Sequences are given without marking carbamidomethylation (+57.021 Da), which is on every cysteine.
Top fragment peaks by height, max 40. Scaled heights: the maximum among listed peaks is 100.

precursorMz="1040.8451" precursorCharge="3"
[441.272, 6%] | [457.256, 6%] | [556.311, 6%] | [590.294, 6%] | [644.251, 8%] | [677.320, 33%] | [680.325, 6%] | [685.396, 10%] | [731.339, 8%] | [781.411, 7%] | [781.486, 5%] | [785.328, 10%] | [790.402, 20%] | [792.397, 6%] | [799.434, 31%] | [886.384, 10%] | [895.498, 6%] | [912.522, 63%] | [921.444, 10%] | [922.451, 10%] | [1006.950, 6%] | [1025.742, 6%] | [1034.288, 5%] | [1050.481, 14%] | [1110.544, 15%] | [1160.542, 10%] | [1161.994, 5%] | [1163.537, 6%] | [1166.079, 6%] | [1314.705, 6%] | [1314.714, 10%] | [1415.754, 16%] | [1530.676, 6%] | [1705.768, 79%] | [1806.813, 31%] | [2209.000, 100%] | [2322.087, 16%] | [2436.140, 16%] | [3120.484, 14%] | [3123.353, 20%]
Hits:
- MVILDINLPTGFTPENSDLEMLSNSVDR (very likely)
Chemical formula: C134H218N34O47S2 | Monoisotopic mass: 3119.5155 Da | Share of listed intensity explained: 74% | Bonds covered: 10 of 27 | Protein: Complement component c3b, tandem duplicate 2 (LOC116065646, A0A8C9XMR8) | Location: 1517-1544 | Order taken from the database: M1-I6, P9-F12, P14-L19, N24-R28
Fragment matches:
441.272  VILD internal
590.294  y5
677.320  y6
685.396  b6
731.339  y13-H2O++
790.402  y7
799.434  b7
895.498  b8-NH3
912.522  b8
921.444  y8
922.451  y8 iso1
1050.481  y9
1314.714  b12
1415.754  b13
1705.768  y15
1806.813  y16
2209.000  y20
2322.087  y21
2436.140  y22

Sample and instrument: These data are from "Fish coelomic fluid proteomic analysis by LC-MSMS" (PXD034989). enzyme=trypsin. Tandem mass spectra were obtained on timsTOF Pro.